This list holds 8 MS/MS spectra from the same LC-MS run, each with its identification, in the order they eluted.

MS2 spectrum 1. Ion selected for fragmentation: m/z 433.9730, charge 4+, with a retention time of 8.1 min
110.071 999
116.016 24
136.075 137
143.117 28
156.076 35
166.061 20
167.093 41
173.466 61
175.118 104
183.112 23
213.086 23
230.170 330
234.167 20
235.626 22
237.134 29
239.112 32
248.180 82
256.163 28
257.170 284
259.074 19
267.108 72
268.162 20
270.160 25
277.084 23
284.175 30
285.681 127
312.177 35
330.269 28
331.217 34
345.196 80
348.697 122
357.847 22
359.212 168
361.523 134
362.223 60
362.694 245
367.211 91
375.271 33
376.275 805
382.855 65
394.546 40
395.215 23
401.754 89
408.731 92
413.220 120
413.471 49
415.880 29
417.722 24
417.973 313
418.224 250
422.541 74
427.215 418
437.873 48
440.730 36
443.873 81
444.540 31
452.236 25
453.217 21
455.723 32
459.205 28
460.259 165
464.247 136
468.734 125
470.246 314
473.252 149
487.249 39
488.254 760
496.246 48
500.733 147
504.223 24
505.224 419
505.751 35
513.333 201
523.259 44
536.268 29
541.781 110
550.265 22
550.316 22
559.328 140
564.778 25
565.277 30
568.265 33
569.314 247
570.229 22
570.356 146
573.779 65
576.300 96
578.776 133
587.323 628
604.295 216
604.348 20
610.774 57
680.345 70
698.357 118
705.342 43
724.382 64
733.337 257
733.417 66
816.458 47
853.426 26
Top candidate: [TMT6plex]-EEVHEM[Oxidation]YGHK[TMT6plex] [0.99]
Monoisotopic mass: 1731.8656 Da
Share of listed intensity explained: 67%
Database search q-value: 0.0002
Order not fixed by the main ion series: none
Peak annotations:
ion	m/z
imm(H)	110.071
imm(Y)	136.075
whole tag	230.170
internal VH	237.134
internal HE-28	239.112
y(2)^2	257.170
internal EM[Oxidation]-18	259.074
internal HE	267.108
internal EM[Oxidation]	277.084
y(3)^2	285.681
a(1)	331.217
b(1)	359.212
b(4)^2	362.694
y(4)^2	367.211
y(1)	376.275
y(7)^3	382.855
y(5)-64^2	408.731
y(8)^3	415.880
prec-64^4	417.973
prec-64^4 13C	418.224
b(5)^2	427.215
y(5)^2	440.730
a(2)	460.259
b(2)-18	470.246
b(2)	488.254
y(6)-18^2	496.246
b(6)^2	500.733
y(2)	513.333
y(7)-64^2	541.781
a(3)	559.328
y(7)-18^2	564.778
y(7)-18^2 13C	565.277
b(3)-18	569.314
y(3)	570.356
y(7)^2	573.779
b(3)	587.323
b(8)^2	610.774
b(4)	724.382
y(4)	733.417
y(5)-64	816.458
b(5)	853.426

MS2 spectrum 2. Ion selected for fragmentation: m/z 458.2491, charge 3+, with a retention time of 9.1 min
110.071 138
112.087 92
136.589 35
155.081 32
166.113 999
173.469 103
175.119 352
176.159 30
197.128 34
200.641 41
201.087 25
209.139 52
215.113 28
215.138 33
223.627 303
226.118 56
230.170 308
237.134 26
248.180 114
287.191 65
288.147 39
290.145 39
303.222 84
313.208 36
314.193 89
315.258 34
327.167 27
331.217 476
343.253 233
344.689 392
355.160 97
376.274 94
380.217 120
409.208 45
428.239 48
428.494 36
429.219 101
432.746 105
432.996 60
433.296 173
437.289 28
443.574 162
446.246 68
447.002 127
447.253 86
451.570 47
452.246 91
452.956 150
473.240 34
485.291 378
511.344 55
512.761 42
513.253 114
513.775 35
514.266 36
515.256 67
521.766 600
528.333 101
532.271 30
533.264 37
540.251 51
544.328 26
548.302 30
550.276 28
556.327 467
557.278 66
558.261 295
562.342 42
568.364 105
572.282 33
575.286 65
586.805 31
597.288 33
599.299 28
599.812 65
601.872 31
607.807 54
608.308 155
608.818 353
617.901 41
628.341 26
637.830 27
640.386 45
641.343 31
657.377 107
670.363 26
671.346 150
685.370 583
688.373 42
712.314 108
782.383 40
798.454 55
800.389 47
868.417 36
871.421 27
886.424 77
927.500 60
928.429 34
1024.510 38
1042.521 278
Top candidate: [TMT6plex]-TPGAEIEDRR [0.99]
Monoisotopic mass: 1371.7309 Da
Share of listed intensity explained: 66%
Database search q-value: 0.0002
Order not fixed by the main ion series: none
Peak annotations:
ion	m/z
imm(R-17)	112.087
internal PG	155.081
y(2)^2	166.113
y(1)	175.119
internal AE	201.087
y(3)-17^2	215.113
y(3)^2	223.627
internal PGA	226.118
whole tag	230.170
y(4)^2	288.147
a(1)	303.222
y(2)-18	313.208
y(2)-17	314.193
b(1)	331.217
y(5)^2	344.689
internal PGAE	355.160
y(6)^2	409.208
y(3)-18	428.239
y(3)-17	429.219
y(3)	446.246
prec-18^3	452.246
y(8)^2	473.240
b(3)	485.291
y(9)-18^2	512.761
y(9)-17^2	513.253
y(9)^2	521.766
a(4)	528.333
b(4)	556.327
y(4)-18	557.278
y(4)-17	558.261
y(4)	575.286
internal PGAEIE	597.288
b(9)^2	599.812
a(5)	657.377
y(5)-18	670.363
y(5)-17	671.346
b(5)	685.370
y(5)	688.373
b(6)	798.454
y(6)-17	800.389
y(7)-17	871.421
b(7)	927.500
b(8)-18	1024.510
b(8)	1042.521

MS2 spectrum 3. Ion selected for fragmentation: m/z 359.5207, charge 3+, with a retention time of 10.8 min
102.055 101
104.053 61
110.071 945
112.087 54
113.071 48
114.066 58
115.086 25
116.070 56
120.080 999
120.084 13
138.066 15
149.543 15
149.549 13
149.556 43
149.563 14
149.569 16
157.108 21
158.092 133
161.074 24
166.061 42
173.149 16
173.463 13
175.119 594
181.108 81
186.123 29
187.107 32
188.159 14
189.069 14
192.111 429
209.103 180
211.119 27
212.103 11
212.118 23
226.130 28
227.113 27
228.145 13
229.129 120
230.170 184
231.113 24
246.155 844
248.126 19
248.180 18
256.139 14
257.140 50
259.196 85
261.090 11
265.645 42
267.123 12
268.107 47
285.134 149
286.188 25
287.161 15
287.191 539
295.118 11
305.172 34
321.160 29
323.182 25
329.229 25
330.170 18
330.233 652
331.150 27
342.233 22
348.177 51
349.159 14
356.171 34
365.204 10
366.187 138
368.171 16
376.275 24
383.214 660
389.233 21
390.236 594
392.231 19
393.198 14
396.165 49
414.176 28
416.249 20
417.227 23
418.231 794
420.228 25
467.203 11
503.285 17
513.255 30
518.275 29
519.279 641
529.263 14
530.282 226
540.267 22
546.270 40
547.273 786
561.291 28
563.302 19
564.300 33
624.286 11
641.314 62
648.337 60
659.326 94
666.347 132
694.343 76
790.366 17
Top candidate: [TMT6plex]-GMEFHAR [0.99]
Monoisotopic mass: 1075.5436 Da
Share of listed intensity explained: 83%
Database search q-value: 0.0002
Order not fixed by the main ion series: none
Peak annotations:
ion	m/z
imm(E)	102.055
imm(M)	104.053
imm(H)	110.071
imm(R-17)	112.087
imm(F)	120.080
y(1)-18	157.108
y(1)-17	158.092
y(1)	175.119
internal HA-28	181.108
y(3)^2	192.111
internal HA	209.103
y(2)-18	228.145
y(2)-17	229.129
whole tag	230.170
y(2)	246.155
internal FH-28	257.140
a(1)	259.196
internal ME	261.090
y(4)^2	265.645
internal FH	285.134
b(1)	287.191
y(5)-18^2	321.160
y(5)^2	330.170
internal FHA	356.171
y(3)-18	365.204
y(3)-17	366.187
y(3)	383.214
a(2)	390.236
internal EFH-18	396.165
internal EFH	414.176
b(2)	418.231
y(4)-17	513.255
a(3)	519.279
b(3)-18	529.263
y(4)	530.282
b(3)	547.273
y(5)-18	641.314
y(5)	659.326
a(4)	666.347
b(4)	694.343
y(6)	790.366

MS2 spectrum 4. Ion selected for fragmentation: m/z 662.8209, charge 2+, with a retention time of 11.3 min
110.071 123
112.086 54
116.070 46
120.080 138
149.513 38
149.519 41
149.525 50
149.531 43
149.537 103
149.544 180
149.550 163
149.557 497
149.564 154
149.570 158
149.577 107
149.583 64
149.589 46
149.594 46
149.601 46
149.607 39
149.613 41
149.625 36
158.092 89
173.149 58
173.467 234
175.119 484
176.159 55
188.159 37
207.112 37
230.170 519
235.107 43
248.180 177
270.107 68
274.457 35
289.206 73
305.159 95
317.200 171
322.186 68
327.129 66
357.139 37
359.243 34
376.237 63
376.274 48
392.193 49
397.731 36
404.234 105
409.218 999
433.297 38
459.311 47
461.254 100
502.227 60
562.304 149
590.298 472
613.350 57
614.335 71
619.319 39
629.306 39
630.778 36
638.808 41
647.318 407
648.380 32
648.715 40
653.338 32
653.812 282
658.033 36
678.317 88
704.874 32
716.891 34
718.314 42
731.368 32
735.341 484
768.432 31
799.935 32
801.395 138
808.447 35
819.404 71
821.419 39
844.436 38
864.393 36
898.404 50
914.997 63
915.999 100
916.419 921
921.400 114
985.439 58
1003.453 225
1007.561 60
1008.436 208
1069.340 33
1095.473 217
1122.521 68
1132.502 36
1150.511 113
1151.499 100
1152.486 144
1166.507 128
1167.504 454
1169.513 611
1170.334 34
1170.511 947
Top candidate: [TMT6plex]-SSGEGPGDSFR [0.99]
Monoisotopic mass: 1323.6258 Da
Share of listed intensity explained: 53%
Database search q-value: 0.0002
Order not fixed by the main ion series: P6-G7
Peak annotations:
ion	m/z
imm(R-17)	112.086
imm(F)	120.080
y(1)-17	158.092
y(1)	175.119
internal SF-28	207.112
whole tag	230.170
internal SF	235.107
internal PGD	270.107
a(1)	289.206
y(2)-17	305.159
b(1)	317.200
y(2)	322.186
internal GPGD	327.129
internal PGDS	357.139
a(2)	376.237
y(3)-17	392.193
b(2)	404.234
y(3)	409.218
b(3)	461.254
a(4)	562.304
b(4)	590.298
a(5)	619.319
b(5)-18	629.306
b(5)	647.318
prec-18^2	653.812
y(6)	678.317
y(7)-17	718.314
y(7)	735.341
b(7)	801.395
b(8)-18	898.404
b(8)	916.419
y(9)	921.400
b(9)-18	985.439
b(9)	1003.453
y(10)	1008.436
a(10)	1122.521
b(10)-18	1132.502
b(10)	1150.511

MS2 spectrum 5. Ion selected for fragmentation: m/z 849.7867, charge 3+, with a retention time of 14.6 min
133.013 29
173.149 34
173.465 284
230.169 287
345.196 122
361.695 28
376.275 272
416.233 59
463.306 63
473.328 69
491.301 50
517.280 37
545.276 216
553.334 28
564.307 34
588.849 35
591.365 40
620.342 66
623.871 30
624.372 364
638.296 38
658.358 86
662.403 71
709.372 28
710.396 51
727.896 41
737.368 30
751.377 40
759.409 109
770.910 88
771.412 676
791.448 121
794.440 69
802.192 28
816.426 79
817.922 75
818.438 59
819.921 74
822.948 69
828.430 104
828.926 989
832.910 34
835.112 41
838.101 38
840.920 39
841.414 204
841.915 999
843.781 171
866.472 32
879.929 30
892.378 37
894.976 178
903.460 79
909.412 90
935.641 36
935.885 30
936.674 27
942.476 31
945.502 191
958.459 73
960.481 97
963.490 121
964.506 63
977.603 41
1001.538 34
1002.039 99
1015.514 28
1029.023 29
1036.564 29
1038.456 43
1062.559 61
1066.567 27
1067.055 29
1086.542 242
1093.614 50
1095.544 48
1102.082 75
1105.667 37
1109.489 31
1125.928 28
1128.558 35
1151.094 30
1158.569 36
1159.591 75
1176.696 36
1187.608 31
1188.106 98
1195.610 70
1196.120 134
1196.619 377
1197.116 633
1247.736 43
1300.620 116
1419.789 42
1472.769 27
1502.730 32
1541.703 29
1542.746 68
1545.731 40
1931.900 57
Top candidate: [TMT6plex]-DAELTGSGPAGDAAQK[TMT6plex]EDK[TMT6plex] [0.99]
Monoisotopic mass: 2546.3433 Da
Share of listed intensity explained: 34%
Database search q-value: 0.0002
Order not fixed by the main ion series: P9-A10, G11-D12
Peak annotations:
ion	m/z
whole tag	230.169
b(1)	345.196
y(1)	376.275
b(2)	416.233
y(2)	491.301
a(3)	517.280
b(3)	545.276
y(5)^2	553.334
y(6)^2	588.849
y(3)	620.342
y(7)^2	624.372
b(4)	658.358
y(9)^2	710.396
b(5)	759.409
y(11)^2	794.440
b(6)	816.426
y(12)^2	822.948
prec-18^3	843.781
y(13)^2	866.472
y(14)^2	894.976
b(7)	903.460
b(8)-18	942.476
y(15)^2	945.502
b(8)	960.481
b(16)^2	964.506
y(4)	977.603
y(16)^2	1002.039
b(17)^2	1029.023
y(17)^2	1066.567
b(18)^2	1086.542
y(18)^2	1102.082
y(5)	1105.667
b(10)	1128.558
y(6)	1176.696
y(7)	1247.736
b(12)	1300.620
y(9)	1419.789

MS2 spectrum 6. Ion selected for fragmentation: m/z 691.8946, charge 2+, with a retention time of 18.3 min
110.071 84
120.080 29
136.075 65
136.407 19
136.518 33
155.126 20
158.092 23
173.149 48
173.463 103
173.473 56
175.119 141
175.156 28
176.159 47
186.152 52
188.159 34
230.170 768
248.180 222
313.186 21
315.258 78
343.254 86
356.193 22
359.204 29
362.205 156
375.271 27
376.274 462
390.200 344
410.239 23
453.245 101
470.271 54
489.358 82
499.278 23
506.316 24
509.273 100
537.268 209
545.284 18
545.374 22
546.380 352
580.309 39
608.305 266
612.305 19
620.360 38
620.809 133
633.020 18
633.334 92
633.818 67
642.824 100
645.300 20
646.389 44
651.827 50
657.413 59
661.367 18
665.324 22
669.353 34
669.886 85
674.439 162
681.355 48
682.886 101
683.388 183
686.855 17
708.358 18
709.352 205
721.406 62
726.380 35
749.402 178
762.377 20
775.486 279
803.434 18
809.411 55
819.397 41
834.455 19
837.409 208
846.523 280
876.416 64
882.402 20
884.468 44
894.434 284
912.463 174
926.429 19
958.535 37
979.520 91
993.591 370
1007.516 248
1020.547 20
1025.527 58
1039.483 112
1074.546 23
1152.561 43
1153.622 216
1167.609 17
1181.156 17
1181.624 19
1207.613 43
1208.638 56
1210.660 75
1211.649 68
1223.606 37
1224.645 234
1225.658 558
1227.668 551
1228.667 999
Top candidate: [TMT6plex]-C[Carbamidomethyl]FATQGIK[TMT6plex] [0.99]
Monoisotopic mass: 1381.7794 Da
Share of listed intensity explained: 48%
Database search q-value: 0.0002
Order not fixed by the main ion series: none
Peak annotations:
ion	m/z
imm(F)	120.080
whole tag	230.170
a(1)	362.205
y(1)	376.274
b(1)	390.200
y(2)	489.358
a(2)	509.273
b(2)	537.268
y(3)	546.380
a(3)	580.309
b(3)	608.305
y(4)-17	657.413
y(4)	674.439
a(4)	681.355
prec-18^2	682.886
prec-17^2	683.388
b(4)	709.352
y(5)	775.486
a(5)	809.411
b(5)-18	819.397
b(5)	837.409
y(6)	846.523
b(6)-18	876.416
b(6)	894.434
a(7)	979.520
y(7)	993.591
b(7)	1007.516

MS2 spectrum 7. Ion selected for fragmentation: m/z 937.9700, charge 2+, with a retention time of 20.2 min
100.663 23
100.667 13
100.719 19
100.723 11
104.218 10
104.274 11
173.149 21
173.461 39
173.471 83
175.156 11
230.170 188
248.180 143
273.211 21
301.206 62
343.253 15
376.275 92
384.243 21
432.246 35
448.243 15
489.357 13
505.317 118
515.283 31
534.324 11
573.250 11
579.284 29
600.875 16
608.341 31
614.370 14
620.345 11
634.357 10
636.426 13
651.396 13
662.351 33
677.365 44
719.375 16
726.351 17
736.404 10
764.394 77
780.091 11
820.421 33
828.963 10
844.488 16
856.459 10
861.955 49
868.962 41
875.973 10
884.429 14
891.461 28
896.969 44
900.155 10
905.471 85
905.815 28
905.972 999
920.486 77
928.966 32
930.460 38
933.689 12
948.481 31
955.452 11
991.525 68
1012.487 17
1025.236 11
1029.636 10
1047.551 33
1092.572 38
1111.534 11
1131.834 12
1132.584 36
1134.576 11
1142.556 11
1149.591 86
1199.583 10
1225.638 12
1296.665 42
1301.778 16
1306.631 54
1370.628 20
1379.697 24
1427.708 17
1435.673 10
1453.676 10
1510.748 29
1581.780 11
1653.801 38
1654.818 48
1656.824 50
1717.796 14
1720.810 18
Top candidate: [TMT6plex]-AM[Oxidation]MFGTAGVSGDEK[TMT6plex] [0.85] / [TMT6plex]-AMM[Oxidation]FGTAGVSGDEK[TMT6plex] [0.10]
Monoisotopic mass: 1873.9320 Da
Share of listed intensity explained: 66%
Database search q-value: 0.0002
Order not fixed by the main ion series: none
Peak annotations (top candidate):
ion	m/z
whole tag	230.170
a(1)	273.211
b(1)	301.206
y(1)	376.275
b(2)-64	384.243
b(2)	448.243
y(2)	505.317
b(3)-64	515.283
b(3)	579.284
y(3)	620.345
b(4)-64	662.351
y(4)	677.365
b(5)-64	719.375
b(4)	726.351
y(5)	764.394
b(6)-64	820.421
b(6)	884.429
b(7)-64	891.461
prec-64^2	905.972
y(7)	920.486
prec-18^2	928.966
b(8)-64	948.481
b(7)	955.452
y(8)	991.525
b(8)	1012.487
b(9)-64	1047.551
y(9)	1092.572
b(9)	1111.534
b(10)-64	1134.576
y(10)	1149.591
y(11)	1296.665
b(12)-64	1306.631
b(12)	1370.628
y(12)	1427.708
b(13)-64	1435.673
y(13)-64	1510.748

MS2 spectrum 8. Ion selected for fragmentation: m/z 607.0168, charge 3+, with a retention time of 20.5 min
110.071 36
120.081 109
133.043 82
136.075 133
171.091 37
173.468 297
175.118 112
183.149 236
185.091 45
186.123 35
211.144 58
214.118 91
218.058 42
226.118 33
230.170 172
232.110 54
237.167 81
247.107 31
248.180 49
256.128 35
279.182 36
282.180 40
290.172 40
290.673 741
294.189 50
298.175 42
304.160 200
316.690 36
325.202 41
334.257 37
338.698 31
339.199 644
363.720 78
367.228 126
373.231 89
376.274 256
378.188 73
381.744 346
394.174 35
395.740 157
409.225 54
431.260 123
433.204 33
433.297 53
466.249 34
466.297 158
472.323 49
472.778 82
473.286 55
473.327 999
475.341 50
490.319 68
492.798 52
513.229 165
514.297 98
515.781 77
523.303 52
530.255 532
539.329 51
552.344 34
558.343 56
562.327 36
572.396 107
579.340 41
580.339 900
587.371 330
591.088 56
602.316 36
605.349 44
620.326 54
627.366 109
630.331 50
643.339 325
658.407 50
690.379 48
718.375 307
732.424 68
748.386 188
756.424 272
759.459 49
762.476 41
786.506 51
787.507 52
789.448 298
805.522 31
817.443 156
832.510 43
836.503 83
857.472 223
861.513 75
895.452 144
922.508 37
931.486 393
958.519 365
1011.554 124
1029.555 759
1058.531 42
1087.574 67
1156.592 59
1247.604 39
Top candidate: [TMT6plex]-HVNPIATTLIPEER [0.90]
Monoisotopic mass: 1818.0202 Da
Share of listed intensity explained: 50%
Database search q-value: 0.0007
Order not fixed by the main ion series: none
Peak annotations:
ion	m/z
imm(H)	110.071
y(1)	175.118
internal PI-28	183.149
internal VN-28	186.123
internal PI	211.144
internal VN	214.118
whole tag	230.170
internal PIA	282.180
b(3)^2	290.673
y(2)	304.160
b(4)^2	339.199
b(1)	367.228
b(5)^2	395.740
b(6)^2	431.260
y(3)	433.204
b(2)	466.297
b(7)-18^2	472.778
y(4)-17	513.229
b(8)-18^2	523.303
y(4)	530.255
a(3)	552.344
b(3)-18	562.327
b(3)	580.339
y(5)	643.339
y(6)	756.424
y(7)	857.472
b(6)	861.513
y(8)	958.519
y(9)-18	1011.554
y(9)	1029.555
Probably co-isolated: [TMT6plex]-LGGTC[Carbamidomethyl]VNVGC[Carbamidomethyl]VPK[TMT6plex] (3+, m/z 607.00): y(1) 376.274, y(2) 473.327, b(4) 558.343, y(3) 572.396, b(5) 718.375, y(4) 732.424, y(5) 789.448, b(6) 817.443, b(7) 931.486, b(9) 1087.574, b(10) 1247.604

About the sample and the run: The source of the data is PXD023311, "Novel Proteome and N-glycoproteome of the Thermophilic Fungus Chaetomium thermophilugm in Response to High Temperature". Origin (species): Thermochaetoides thermophila. The sample: strain: CGMCC 3.17990; material: mycelium; medium: CCM medium; time: 3 days growth; temperature: 30, 50 and 55 °C mixed in one TMT set; fraction: 3. Proteins were cut into peptides with trypsin. These are HCD spectra acquired on Q Exactive Plus.